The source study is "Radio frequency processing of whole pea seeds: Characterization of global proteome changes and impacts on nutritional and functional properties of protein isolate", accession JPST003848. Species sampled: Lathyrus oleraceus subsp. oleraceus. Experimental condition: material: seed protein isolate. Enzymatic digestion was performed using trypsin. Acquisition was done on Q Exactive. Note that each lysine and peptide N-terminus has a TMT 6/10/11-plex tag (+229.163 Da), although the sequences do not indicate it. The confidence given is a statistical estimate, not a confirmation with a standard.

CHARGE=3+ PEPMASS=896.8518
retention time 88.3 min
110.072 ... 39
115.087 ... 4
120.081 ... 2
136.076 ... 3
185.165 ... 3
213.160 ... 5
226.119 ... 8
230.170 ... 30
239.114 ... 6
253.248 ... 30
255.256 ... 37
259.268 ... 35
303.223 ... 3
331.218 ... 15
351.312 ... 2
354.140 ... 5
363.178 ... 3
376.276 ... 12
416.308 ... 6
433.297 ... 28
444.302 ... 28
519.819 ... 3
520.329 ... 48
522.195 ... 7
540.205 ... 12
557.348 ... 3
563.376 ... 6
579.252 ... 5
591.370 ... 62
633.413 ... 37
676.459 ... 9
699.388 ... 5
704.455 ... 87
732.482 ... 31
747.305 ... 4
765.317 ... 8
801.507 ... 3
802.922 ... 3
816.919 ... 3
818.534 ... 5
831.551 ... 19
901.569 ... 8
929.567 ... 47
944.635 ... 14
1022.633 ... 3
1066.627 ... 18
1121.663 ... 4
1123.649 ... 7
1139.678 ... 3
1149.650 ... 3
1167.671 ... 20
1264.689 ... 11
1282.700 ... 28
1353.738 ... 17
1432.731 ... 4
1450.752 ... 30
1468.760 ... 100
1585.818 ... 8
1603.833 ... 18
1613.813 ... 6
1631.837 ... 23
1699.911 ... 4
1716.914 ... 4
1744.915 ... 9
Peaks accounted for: 376.276: y1+ +K, 433.297: y2+ +G, 520.329: y3+ +S, 633.413: y4+ +L, 732.482: y5+ +V, 831.551: y6+ +V, 944.635: y7+ +L, 331.218: b1+ +T, 444.302: b2+ +I, 591.370: b3+ +F, 704.455: b4+ +L, 801.507: b5+ +P, 929.567: b6+ +Q, 1066.627: b7+ +H, 1167.671: b8+ +T, 1282.700: b9+ +D, 1353.738: b10+ +A, 1468.760: b11+ +D, 1631.837: b12+ +Y, 1744.915: b13+ +I, 1264.689: b9-H2O+, 1450.752: b11-H2O+, 1613.813: b12-H2O+, 303.223: a1+, 416.308: a2+, 563.376: a3+, 676.459: a4+, 901.569: a6+, 1139.678: a8+, 1603.833: a12+, 1716.914: a13+, 185.165: int LV-CO, 213.160: int LV, 226.119: int PQ, 239.114: int HT, 354.140: int HTD, 363.178: int PQH, 579.252: int PQHTD, 110.072: immonium H, 120.081: immonium F, 136.076: immonium Y, 230.170: cleaved tag
Best hit: TIFLPQHTDADYILVVLSGK (confidence 99%)
Modifications: only the fixed ones; Formula: C120[13C]8H204N26[15N]2O34; Theoretical neutral mass: 2687.5304 Da; Share of listed intensity explained: 81%; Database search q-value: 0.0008; Observed mass: 2687.534 Da; Residues whose order the peaks leave open: none